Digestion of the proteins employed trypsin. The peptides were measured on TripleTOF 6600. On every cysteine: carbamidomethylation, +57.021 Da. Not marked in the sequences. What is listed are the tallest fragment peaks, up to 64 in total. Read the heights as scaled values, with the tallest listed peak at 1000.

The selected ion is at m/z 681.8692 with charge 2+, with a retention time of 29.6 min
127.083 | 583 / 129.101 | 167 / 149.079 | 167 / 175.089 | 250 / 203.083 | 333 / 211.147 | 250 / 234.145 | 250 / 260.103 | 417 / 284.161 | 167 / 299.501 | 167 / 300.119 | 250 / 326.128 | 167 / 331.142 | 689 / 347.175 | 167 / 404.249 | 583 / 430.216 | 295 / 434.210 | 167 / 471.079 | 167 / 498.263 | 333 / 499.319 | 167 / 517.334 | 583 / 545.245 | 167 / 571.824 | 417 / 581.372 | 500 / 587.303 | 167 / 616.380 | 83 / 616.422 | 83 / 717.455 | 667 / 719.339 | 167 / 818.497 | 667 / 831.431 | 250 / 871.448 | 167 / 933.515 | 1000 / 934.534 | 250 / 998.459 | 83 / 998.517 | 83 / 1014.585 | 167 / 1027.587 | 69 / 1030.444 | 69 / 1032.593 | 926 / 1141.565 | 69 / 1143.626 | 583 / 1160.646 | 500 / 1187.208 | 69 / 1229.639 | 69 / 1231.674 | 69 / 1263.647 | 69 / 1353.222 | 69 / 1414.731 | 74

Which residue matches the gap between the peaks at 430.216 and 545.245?
Between the peaks lies a gap of 115.029, matching aspartate (D), for which the residue mass is 115.027.

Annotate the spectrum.
234.145,y2 +SK
404.249,y4 +GL
517.334,y5 +L
717.455,y7 +TV
818.497,y8 +T
933.515,y9 +D
1032.593,y10 +V
1160.646,y11 +Q
203.083,b2 +AM
331.142,b3 +Q
430.216,b4 +V
545.245,b5 +D
129.101,y1-18
499.319,y5-18
1014.585,y10-18
1143.626,y11-17
571.824,y11-18(2+)
998.517,b10-18
175.089,a2

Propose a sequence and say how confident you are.
AMQVDTTVLGLSK
Confidence: 99%

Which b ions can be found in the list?
b2, b3, b4 and b5.

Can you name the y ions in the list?
y2, y4, y5, y7, y8, y9, y10 and y11.

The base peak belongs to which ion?
m/z 933.515 is due to y9, that is, the last 9 residues (DTTVLGLSK), charge 1+.

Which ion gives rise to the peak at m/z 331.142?
You are looking at b3 at m/z 331.142, which corresponds to the first 3 residues (AMQ), charge 1+.